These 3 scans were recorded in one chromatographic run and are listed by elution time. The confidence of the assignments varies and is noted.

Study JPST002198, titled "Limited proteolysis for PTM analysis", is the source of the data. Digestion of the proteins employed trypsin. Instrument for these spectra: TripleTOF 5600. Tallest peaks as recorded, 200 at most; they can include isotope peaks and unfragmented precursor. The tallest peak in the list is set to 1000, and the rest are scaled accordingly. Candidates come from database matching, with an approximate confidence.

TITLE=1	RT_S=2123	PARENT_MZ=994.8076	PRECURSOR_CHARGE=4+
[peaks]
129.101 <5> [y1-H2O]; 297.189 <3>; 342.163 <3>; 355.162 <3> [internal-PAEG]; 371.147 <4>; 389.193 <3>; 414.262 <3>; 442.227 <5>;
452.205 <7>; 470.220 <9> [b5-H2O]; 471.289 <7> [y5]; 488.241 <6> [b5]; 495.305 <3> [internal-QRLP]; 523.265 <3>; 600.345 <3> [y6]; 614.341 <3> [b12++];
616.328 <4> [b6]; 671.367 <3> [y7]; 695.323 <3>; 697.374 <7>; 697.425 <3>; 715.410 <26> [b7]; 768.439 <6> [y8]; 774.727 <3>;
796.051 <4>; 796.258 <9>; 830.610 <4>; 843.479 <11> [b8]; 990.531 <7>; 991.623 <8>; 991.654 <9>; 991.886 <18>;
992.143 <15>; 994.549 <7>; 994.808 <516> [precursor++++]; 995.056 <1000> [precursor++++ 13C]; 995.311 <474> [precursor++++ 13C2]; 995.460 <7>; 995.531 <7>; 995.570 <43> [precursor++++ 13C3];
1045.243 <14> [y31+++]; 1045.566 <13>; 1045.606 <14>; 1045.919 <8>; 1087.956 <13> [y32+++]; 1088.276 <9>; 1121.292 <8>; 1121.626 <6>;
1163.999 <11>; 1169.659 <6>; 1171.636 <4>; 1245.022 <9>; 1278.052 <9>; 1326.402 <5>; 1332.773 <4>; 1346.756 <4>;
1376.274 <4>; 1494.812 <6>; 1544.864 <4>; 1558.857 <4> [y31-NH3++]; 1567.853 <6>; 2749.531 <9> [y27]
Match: TGETVKVKPTSVPAFRPGAQFKAVVSGAQRLPAEGPAVK
Reliability: weak
Alternatives: none

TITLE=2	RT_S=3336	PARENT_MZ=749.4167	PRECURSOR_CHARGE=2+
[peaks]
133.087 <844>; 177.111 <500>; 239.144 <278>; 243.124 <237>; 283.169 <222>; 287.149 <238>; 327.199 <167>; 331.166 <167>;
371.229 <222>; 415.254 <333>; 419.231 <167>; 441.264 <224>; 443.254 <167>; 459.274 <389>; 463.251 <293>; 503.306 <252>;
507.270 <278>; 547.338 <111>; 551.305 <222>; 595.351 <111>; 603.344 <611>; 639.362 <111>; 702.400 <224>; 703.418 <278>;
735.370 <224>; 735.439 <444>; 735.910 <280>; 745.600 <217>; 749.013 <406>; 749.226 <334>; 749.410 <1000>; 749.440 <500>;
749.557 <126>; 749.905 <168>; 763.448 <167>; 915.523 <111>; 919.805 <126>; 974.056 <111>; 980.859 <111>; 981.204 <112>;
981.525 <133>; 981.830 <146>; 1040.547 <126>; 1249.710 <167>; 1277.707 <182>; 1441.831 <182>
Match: unassigned

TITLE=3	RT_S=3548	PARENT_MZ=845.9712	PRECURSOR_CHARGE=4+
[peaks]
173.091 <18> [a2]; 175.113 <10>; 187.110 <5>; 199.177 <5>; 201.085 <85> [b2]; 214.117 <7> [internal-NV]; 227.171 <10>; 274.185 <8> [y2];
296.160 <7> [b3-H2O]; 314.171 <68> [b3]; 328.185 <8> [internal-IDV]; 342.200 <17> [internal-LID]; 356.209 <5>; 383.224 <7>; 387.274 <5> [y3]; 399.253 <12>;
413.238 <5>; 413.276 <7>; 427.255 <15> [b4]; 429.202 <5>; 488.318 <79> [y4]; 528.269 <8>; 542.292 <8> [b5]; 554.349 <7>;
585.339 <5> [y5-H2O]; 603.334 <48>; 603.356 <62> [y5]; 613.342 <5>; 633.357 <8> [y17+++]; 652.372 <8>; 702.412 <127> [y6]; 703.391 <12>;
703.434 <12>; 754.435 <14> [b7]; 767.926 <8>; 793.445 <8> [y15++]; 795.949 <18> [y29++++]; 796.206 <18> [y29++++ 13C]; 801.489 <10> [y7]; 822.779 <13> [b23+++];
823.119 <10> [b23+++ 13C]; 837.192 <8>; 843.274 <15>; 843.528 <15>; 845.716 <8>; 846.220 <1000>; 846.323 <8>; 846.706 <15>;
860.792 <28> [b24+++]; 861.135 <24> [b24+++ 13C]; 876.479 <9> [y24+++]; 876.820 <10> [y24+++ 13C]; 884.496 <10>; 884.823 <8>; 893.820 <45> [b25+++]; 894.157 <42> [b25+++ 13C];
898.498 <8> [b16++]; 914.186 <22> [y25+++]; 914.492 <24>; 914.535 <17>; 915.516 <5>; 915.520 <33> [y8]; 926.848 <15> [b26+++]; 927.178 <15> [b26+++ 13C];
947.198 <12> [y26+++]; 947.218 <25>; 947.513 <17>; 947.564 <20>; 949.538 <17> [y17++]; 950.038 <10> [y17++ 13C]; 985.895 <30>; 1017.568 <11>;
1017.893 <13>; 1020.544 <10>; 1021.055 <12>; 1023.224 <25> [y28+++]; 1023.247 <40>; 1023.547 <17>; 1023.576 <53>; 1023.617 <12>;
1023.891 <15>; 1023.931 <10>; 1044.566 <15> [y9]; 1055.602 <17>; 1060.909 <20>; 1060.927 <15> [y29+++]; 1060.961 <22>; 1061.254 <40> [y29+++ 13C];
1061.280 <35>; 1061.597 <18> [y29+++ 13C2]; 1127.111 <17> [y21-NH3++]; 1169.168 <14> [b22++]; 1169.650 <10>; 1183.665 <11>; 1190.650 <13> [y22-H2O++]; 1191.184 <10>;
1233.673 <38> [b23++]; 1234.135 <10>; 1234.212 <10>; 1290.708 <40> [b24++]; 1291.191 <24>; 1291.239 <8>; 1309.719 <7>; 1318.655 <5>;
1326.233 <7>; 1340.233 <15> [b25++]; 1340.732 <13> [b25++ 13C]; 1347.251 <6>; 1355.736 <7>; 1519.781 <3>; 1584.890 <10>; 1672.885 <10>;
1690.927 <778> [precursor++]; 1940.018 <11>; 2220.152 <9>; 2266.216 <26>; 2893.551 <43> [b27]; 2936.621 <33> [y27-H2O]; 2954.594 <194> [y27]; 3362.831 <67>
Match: AELIDVLTQKLGSDRRQATAAVENVVDTIVR
Reliability: very strong
Alternatives: none